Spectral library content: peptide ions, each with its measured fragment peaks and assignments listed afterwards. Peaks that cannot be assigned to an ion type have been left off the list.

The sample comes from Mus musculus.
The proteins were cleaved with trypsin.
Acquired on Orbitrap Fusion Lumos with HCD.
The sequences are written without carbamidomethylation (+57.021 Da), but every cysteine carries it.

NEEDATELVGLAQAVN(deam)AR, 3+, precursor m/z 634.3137
175.118 23 y1
244.094 17 b2
246.156 100 y2
361.184 33 y3
460.253 28 y4
531.289 31 y5
659.348 46 y6
730.385 45 y7
771.278 24 b7-H2O
900.492 53 y9
1058.458 16 b10
Confidence: 0.99

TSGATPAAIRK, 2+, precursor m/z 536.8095
129.102 21 y1-H2O
130.086 6 y1-NH3
147.112 8 y1
161.091 14 a2
171.076 6 b2-H2O
189.087 11 b2
228.097 9 b3-H2O
240.134 22 internal PAA
246.108 11 b3
299.136 7 b4-H2O
317.144 10 b4
328.216 13 y6²⁺
378.740 6 y7²⁺
400.181 13 b5-H2O
418.196 6 b5
655.425 100 y6
756.470 34 y7
827.512 7 y8
884.534 26 y9
Confidence: 0.99